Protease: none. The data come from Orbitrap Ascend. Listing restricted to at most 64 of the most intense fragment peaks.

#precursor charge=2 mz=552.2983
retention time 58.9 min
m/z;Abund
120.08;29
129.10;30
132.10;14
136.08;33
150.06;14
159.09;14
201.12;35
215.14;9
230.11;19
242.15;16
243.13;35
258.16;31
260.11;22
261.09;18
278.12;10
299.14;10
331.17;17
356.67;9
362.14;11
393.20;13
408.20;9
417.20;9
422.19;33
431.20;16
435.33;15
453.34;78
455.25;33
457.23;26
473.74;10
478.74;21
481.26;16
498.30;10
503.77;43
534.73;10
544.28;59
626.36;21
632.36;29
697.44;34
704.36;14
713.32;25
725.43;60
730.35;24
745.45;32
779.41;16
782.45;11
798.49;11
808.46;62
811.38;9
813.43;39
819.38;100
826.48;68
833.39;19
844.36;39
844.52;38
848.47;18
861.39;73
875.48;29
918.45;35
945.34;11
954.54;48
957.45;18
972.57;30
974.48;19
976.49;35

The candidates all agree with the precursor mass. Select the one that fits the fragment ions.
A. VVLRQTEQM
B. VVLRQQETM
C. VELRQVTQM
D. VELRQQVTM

Selected: C, VELRQVTQM.

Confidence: very strong, 99%
Ion assignments: y1 = 150.06, a2 = 201.12, y2-H2O = 260.11, y2-NH3 = 261.09, y2 = 278.12, y3-NH3 = 362.14, b4 = 498.30, b5 = 626.36, a6 = 697.44, b6 = 725.43, a7 = 798.49, b7-H2O = 808.46, b7 = 826.48, y7 = 875.48, b8 = 954.54